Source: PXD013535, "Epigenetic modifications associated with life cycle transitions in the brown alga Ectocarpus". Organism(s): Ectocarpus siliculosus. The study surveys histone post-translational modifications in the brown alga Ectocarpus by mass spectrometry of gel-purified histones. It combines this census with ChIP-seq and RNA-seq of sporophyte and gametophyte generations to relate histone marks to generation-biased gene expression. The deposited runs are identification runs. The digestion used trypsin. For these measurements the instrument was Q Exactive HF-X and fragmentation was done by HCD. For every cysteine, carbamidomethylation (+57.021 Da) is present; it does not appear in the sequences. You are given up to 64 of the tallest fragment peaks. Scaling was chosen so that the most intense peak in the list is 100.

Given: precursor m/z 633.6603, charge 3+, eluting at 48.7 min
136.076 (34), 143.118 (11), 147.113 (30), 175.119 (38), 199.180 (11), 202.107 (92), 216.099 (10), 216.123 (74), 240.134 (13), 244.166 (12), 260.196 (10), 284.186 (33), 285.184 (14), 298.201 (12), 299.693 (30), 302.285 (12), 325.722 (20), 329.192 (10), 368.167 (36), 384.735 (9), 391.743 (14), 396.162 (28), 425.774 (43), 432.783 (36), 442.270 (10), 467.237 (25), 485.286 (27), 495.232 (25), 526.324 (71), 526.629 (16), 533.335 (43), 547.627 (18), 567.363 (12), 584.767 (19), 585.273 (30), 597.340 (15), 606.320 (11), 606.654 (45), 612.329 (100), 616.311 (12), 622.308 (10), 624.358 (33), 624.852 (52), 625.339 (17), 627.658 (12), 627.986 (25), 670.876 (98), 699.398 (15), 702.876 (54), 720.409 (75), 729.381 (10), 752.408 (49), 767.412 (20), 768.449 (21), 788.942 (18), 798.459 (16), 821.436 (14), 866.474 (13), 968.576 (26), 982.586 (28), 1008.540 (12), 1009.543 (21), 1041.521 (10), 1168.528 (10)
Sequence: GSNHVFM[+15.9949]NIVADRLPGR
Confidence: 90%
Also possible: none
Chemical formula: C81H131N27O24S | Calculated monoisotopic mass: 1897.9581 Da | Explained intensity: 38% | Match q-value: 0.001 | Species: Ectocarpus siliculosus | Observed mass: 1897.959 Da | Residues the ladder does not order: G1-N3, F6-D12, R13-L14, P15-G16
Annotated peaks: y1+ +R 175.119 | y3+ +PG 329.192 | y5++ +RL 299.693 | y12++ 702.876 | y13++ +V 752.408 | y14+++ +H 547.627 | b4+ 396.162 | b5+ +V 495.232 | y7-NH3+ 767.412 | y12-CH4SO++ 670.876 | y13-CH4SO++ 720.409 | b11-NH3++ 585.273 | a4+ 368.167 | a5+ 467.237 | precursor-CH4SO+++ 612.329 | precursor-H2O+++ 627.658 | precursor-NH3+++ 627.986